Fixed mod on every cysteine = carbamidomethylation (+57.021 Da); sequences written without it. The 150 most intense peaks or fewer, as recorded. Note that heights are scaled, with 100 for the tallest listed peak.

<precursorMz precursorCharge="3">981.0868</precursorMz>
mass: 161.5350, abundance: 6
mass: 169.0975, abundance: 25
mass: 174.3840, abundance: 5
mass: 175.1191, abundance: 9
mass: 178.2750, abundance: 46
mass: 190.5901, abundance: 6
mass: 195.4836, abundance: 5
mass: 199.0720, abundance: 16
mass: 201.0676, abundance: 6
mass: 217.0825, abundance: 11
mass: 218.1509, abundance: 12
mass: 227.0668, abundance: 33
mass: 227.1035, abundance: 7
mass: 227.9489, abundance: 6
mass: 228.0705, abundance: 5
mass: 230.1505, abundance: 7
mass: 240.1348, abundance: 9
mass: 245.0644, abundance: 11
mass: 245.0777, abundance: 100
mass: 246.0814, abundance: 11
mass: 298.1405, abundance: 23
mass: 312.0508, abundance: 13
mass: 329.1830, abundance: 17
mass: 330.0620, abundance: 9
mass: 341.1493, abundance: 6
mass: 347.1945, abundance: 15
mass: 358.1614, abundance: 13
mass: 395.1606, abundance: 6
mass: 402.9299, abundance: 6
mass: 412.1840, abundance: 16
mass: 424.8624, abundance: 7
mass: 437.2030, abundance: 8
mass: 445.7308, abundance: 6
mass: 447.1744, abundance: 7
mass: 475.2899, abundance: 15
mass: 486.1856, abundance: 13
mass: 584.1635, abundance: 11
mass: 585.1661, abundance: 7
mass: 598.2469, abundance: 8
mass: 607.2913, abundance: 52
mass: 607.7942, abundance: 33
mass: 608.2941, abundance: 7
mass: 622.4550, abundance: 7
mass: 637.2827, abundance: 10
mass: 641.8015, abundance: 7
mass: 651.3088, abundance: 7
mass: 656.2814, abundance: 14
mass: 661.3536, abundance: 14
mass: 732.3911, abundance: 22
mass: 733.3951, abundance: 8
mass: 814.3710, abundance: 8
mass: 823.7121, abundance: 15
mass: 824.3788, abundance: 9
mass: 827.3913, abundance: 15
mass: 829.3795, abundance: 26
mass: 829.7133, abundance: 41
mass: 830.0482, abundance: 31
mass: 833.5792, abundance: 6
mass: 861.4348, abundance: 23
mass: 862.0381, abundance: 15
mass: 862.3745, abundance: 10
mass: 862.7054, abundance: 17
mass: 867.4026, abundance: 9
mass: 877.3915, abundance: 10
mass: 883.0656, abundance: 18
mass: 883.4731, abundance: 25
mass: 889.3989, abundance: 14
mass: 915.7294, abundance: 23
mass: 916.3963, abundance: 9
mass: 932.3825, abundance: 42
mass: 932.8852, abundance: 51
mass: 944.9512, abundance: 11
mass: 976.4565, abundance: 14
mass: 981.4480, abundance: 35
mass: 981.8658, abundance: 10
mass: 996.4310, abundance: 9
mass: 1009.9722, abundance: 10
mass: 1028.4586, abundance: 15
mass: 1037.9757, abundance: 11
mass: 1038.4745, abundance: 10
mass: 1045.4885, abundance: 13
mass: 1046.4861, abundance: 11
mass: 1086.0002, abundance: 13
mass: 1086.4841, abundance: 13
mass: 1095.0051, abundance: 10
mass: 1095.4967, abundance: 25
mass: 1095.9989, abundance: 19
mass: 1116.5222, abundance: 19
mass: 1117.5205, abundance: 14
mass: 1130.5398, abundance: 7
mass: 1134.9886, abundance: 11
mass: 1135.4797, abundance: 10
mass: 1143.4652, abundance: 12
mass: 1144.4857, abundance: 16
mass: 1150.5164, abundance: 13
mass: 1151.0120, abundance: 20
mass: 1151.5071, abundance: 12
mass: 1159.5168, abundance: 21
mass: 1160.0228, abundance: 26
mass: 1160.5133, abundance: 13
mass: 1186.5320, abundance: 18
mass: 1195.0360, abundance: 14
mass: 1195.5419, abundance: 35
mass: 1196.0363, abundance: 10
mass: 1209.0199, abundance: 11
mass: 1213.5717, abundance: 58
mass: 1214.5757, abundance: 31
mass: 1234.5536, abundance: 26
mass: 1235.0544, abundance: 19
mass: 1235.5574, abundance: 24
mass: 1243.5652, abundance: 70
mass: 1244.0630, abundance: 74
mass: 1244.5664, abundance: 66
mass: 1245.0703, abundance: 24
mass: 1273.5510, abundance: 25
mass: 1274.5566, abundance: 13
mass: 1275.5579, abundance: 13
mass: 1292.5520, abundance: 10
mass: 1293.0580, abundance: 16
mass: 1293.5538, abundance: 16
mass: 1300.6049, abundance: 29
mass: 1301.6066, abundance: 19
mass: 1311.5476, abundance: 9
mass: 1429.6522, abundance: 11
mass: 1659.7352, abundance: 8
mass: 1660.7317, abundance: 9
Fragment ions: 169.0975 is int. PA, 217.0825 is a2, 218.1509 is y2, 227.0668 is b2-H2O, 228.0705 is b2-H2O 13C, 230.1505 is int. TK, 245.0777 is b2, 246.0814 is b2 13C, 298.1405 is int. PAE, 329.1830 is y3-H2O, 347.1945 is y3, 358.1614 is b3, 412.1840 is int. PAEN, 437.2030 is b4-H2O, 447.1744 is int. TEES, 475.2899 is y4, 598.2469 is int. PAENGE, 607.2913 is y12-H3PO4++, 607.7942 is y12-H3PO4++ 13C, 608.2941 is y12-H3PO4++ 13C2, 637.2827 is b6-H2O, 656.2814 is y12++, 661.3536 is y6, 732.3911 is y7, 733.3951 is y7 13C, 861.4348 is y8, 862.0381 is y24+++, 862.3745 is y24+++ 13C, 862.7054 is y24+++ 13C2, 944.9512 is y18-H3PO4++, 976.4565 is y9, 1037.9757 is y20-H3PO4++, 1038.4745 is y20-H3PO4++ 13C, 1045.4885 is y10-H3PO4, 1046.4861 is y10-H3PO4 13C, 1095.0051 is y21-H3PO4++, 1095.4967 is y21-H3PO4++ 13C, 1095.9989 is y21-H3PO4++ 13C2, 1116.5222 is y11-H3PO4, 1117.5205 is y11-H3PO4 13C, 1134.9886 is y21-H2O++, 1135.4797 is y21-H2O++ 13C, 1143.4652 is y10, 1144.4857 is y10 13C, 1159.5168 is y22-H3PO4++, 1160.0228 is y22-H3PO4++ 13C, 1160.5133 is y22-H3PO4++ 13C2, 1195.0360 is y23-H3PO4++, 1195.5419 is y23-H3PO4++ 13C, 1196.0363 is y23-H3PO4++ 13C2, 1213.5717 is y12-H3PO4, 1214.5757 is y12-H3PO4 13C, 1243.5652 is y24-H3PO4++, 1244.0630 is y24-H3PO4++ 13C, 1244.5664 is y24-H3PO4++ 13C2, 1245.0703 is y24-H3PO4++ 13C3, 1292.5520 is y24++, 1293.0580 is y24++ 13C, 1293.5538 is y24++ 13C2, 1300.6049 is y13-H3PO4, 1301.6066 is y13-H3PO4 13C, 1311.5476 is y12, 1429.6522 is y14-H3PO4, 1659.7352 is y16-H3PO4, 1660.7317 is y16-H3PO4 13C
Best match: EDLPAENGETKTEESPAS[Phospho]DEAGEKEAK
Estimated confidence: 0.99
Calculated mass: 2940.2397 Da; Matched intensity: 60%; Measured neutral mass: 2940.239 Da

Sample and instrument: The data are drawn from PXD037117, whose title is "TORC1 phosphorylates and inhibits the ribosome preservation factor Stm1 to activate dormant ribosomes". Species listed for the study: Saccharomyces cerevisiae and Homo sapiens. Experimental condition: extract: phosphopeptides (Fe(III)-IMAC enrichment). The data come from Orbitrap Fusion Lumos.